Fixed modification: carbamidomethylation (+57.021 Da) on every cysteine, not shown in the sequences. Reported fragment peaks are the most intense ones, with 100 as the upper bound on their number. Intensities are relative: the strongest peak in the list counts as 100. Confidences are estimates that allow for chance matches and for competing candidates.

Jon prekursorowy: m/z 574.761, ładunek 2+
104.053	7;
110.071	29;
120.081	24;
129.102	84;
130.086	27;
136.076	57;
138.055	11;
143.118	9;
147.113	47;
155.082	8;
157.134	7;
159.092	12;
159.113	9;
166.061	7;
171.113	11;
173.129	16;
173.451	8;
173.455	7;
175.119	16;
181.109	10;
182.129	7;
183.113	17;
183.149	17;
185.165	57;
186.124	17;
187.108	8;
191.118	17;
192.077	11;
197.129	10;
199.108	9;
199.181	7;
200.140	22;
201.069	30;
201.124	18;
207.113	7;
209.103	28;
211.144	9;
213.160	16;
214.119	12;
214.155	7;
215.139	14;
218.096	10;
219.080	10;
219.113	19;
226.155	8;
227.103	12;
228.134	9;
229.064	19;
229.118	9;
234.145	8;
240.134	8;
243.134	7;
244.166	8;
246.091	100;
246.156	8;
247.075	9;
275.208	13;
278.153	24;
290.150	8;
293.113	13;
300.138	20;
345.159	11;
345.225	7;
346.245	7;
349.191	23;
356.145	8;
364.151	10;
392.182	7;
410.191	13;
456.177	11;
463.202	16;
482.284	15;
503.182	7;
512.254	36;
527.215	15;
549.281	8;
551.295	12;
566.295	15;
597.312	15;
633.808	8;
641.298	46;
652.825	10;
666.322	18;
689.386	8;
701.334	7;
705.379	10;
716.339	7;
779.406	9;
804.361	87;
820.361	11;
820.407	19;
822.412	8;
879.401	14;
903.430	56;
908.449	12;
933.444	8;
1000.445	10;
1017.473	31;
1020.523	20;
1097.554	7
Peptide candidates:
1. MNVYEYAMK (0.99)
Modified residues: none; Elemental formula: C51H77N11O15S2; Cleavages seen: 8 of 8; Protein's organism: Sulfurospirillum multivorans; Residues whose order the peaks leave open: none
Fragment ions: 147.113 y1 +K; 278.153 y2 +M; 349.191 y3 +A; 512.254 y4 +Y; 641.298 y5 +E; 804.361 y6 +Y; 903.430 y7 +V; 1017.473 y8 +N; 246.091 b2 +MN; 345.159 b3 +V; 129.102 y1-18; 130.086 y1-17; 1000.445 y8-17; 229.064 b2-17; 218.096 a2; 364.151 int. EYA; 392.182 int. VYE; 456.177 int. YEY; 527.215 int. YEYA; 104.053 Imm-M; 136.076 Imm-Y

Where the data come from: The study covers Sulfurospirillum multivorans and Sulfurospirillum cavolei NBRC 109482. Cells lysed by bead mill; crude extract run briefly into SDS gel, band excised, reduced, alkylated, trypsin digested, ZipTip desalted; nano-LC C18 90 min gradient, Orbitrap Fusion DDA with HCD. Sample conditions: material: cells; extract: crude extract, short SDS gel cleanup. For digestion, trypsin was used. The instrument in this experiment was Orbitrap Fusion; ions were fragmented by HCD.